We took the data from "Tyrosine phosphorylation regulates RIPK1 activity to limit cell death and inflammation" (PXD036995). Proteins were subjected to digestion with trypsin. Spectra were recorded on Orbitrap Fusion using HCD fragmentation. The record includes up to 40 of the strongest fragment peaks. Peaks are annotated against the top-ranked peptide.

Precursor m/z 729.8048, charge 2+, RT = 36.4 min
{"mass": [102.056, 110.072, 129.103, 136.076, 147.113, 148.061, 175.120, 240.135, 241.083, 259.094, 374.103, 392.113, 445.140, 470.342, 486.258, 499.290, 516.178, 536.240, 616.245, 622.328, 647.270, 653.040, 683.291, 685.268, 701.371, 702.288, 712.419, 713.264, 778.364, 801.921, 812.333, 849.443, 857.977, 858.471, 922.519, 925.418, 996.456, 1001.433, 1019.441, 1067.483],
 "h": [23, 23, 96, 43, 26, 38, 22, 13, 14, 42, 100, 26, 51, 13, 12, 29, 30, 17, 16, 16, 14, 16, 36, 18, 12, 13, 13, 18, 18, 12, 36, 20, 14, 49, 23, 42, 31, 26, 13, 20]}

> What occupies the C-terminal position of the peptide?
Residue: glutamate (E).

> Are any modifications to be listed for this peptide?
Yes. Mods: oxidation on M3.

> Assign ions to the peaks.
148.061 = y1 | 683.291 = y5 | 812.333 = y6 | 925.418 = y7 | 996.456 = y8 | 1067.483 = y9 | 392.113 = b3 | 647.270 = b6 | 1019.441 = b9 | 259.094 = y2-H2O | 374.103 = b3-H2O | 445.140 = b4-H2O | 516.178 = b5-H2O | 1001.433 = b9-H2O | 102.056 = a1 | 486.258 = internal LEKD | 536.240 = internal EKDY | 136.076 = Y immonium

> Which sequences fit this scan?
EDM[Oxidation]AALEKDYEE (prob. 99%)

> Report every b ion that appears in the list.
b3, b6 and b9.

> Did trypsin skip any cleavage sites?
1 (after K8).

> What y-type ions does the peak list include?
y1, y5, y6, y7, y8 and y9.

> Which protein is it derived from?
Tubulin alpha-1A chain (TUBA1A, Q71U36), residues 423 to 434; the same sequence is also encoded elsewhere (other genes: 3).